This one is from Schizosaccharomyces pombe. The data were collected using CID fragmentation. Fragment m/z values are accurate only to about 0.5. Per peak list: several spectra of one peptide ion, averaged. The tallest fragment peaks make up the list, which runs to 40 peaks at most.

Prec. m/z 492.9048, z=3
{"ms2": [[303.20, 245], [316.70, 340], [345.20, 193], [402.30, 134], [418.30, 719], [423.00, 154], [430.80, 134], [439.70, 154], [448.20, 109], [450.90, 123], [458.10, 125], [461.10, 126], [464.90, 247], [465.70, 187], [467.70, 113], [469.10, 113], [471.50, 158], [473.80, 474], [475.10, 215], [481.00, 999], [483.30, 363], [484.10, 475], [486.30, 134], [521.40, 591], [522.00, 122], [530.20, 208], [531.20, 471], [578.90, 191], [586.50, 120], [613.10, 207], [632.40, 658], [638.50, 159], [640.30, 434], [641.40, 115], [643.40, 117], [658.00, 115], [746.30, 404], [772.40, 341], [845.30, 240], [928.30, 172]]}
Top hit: M[Oxidation]SPEDLGVTIDQR (confidence 0.99)
Chemical formula: C60H101N17O24S
Theoretical neutral mass: 1475.6926 Da
Intensity explained: 48%
Backbone bonds with an ion: 7 of 12
Source protein: Probable electron transfer flavoprotein subunit beta (SPAC1805.02c, Q9UTH2)
Protein positions: 208-220
Organism: Schizosaccharomyces pombe
Residues whose order the peaks leave open: M1-E4, D5-L6, Q12-R13
Labelled peaks:
303.20	y2
418.30	y3
531.20	y4
632.40	y5
316.70	y5^2
461.10	b4
345.20	b6^2
746.30	b7
845.30	b8
473.80	b9^2
530.20	b10^2
464.90	b9-H2O^2
521.40	b10-H2O^2
578.90	b11-H2O^2